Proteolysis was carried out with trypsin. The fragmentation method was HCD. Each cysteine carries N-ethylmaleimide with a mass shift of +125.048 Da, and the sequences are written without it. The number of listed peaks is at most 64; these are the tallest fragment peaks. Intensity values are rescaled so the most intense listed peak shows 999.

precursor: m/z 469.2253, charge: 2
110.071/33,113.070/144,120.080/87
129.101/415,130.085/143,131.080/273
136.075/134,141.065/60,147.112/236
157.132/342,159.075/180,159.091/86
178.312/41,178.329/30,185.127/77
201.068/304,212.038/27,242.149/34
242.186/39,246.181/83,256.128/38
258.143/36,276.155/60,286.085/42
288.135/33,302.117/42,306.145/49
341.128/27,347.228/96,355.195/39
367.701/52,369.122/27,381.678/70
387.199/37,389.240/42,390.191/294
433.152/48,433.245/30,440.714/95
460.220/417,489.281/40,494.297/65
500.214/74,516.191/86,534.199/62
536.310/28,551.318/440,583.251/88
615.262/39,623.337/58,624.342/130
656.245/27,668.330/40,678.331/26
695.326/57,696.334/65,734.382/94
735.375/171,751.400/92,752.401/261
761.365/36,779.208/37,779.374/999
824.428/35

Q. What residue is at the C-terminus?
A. K, that is, lysine.

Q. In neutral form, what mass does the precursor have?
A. Neutral mass: 936.436 Da; formula: (m/z − 1.00728) × 2.

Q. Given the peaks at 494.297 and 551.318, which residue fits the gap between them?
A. The two peaks differ by 57.021; this matches glycine (G), residue mass 57.021.

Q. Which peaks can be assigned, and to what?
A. 120.080 -> imm(F) | 129.101 -> y1-H2O | 130.085 -> y1-NH3 | 131.080 -> a2 | 141.065 -> b2-H2O | 147.112 -> y1 | 159.075 -> b2 | 246.181 -> y2 | 286.085 -> CG internal | 288.135 -> GFT-H2O internal | 306.145 -> GFT internal | 347.228 -> y3 | 369.122 -> b3-H2O | 381.678 -> y6-NH3^2+ | 390.191 -> y6^2+ | 433.152 -> CGF internal | 440.714 -> y7^2+ | 460.220 -> prec-H2O^2+ | 494.297 -> y4 | 534.199 -> TCGF internal | 551.318 -> y5 | 761.365 -> y6-H2O | 779.374 -> y6

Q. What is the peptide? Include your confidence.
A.
#1 GTCGFTVK (confidence 0.99)
Probable second peptide in the scan: ALQSFIEK [z=2] - 185.127 -> b2 | 276.155 -> y2 | 389.240 -> y3 | 536.310 -> y4 | 623.337 -> y5 | 751.400 -> y6